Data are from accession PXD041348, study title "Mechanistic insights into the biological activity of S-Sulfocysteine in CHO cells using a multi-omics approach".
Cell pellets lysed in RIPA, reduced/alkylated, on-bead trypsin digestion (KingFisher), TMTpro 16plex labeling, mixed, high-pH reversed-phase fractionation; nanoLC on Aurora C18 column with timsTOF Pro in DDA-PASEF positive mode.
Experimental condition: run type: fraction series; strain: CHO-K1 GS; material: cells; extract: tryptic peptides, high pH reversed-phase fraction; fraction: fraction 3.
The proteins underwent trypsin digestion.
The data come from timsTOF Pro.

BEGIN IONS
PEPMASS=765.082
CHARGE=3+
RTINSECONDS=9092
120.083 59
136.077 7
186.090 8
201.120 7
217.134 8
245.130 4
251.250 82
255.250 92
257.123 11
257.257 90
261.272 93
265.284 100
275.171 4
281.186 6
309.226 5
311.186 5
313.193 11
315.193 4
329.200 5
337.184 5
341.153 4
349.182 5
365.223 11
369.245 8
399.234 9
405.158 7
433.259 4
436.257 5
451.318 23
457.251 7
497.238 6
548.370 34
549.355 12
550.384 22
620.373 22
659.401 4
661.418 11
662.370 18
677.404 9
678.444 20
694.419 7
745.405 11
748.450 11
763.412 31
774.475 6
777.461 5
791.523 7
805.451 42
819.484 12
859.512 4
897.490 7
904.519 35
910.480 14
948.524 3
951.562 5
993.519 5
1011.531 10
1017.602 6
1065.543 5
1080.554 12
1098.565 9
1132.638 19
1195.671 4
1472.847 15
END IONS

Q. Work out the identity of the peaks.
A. 451.318 (y(1)+ +K[+304.2071]), 550.384 (y(2)+ +V), 678.444 (y(3)+ +Q), 791.523 (y(4)+ +L), 951.562 (y(5)+ +C[+57.0215]), 1195.671 (y(7)+ +PF), 662.370 (b(3)+ +[+304.2071]-EDL), 763.412 (b(4)+ +T), 910.480 (b(5)+ +F), 1011.531 (b(6)+ +T), 1098.565 (b(7)+ +S), 661.418 (y(3)-NH3+), 745.405 (b(4)-H2O+), 993.519 (b(6)-H2O+), 1080.554 (b(7)-H2O+), 405.158 (internal PFC[+57.0215]), 120.083 (Imm-F)

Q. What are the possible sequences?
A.
1) [+304.2071]-EDLTFTSPFC[+57.0215]LQVK[+304.2071]	99%

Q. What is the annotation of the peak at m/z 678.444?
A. The ion at m/z 678.444 is y(3)+, corresponding to the last 3 residues (QVK), charge 1+.

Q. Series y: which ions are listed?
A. y1, y2, y3, y4, y5 and y7.